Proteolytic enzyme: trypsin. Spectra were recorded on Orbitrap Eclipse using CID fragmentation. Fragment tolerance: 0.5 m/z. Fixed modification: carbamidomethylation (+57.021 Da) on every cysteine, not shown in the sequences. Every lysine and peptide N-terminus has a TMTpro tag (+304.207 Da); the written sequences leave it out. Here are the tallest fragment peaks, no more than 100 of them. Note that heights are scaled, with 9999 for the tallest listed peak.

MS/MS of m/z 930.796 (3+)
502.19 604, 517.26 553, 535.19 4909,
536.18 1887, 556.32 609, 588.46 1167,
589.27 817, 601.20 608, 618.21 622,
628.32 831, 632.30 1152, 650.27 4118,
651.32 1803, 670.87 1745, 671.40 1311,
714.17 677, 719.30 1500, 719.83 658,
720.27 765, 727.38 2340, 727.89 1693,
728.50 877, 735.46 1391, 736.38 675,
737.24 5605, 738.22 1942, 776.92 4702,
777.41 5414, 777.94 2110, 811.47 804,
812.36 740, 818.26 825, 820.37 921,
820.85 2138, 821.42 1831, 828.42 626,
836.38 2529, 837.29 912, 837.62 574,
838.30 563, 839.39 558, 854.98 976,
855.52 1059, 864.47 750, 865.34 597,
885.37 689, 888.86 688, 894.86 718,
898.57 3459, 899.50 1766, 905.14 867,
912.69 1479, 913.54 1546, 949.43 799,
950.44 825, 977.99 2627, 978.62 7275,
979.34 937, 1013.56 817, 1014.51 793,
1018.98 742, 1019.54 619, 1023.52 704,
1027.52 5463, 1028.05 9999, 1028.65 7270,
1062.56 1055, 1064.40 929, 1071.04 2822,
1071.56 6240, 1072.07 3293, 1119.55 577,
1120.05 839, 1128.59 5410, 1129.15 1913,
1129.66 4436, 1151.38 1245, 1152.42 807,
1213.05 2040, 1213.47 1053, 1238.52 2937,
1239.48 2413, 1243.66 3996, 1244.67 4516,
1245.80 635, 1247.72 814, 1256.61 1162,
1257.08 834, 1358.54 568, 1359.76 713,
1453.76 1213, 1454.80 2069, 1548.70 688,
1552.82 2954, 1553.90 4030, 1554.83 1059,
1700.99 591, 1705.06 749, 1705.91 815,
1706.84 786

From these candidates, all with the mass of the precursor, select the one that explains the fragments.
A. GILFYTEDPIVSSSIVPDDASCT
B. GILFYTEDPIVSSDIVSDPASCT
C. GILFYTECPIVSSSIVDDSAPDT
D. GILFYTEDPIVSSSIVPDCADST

B; GILFYTEDPIVSSDIVSDPASCT.

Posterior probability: 0.99
What each peak is:
517.26	y5-H2O
535.19	y5
536.18	y5 iso1
588.46	b3
650.27	y6
651.32	y6 iso1
719.30	y7-H2O
735.46	b4
736.38	b4 iso1
737.24	y7
738.22	y7 iso1
777.41	b11(2+)
811.47	b12-H2O(2+)
820.37	b12(2+)
836.38	y8
837.29	y8 iso1
854.98	b13-H2O(2+)
898.57	b5
899.50	b5 iso1
912.69	b14-H2O(2+)
949.43	y9
977.99	b15(2+)
1028.05	b16(2+)
1064.40	y10
1071.56	b17(2+)
1119.55	b18-H2O(2+)
1128.59	b7 or b18(2+)
1151.38	y11
1152.42	y11 iso1
1238.52	y12
1239.48	y12 iso1
1243.66	b8
1256.61	b21(2+)
1453.76	b10
1552.82	b11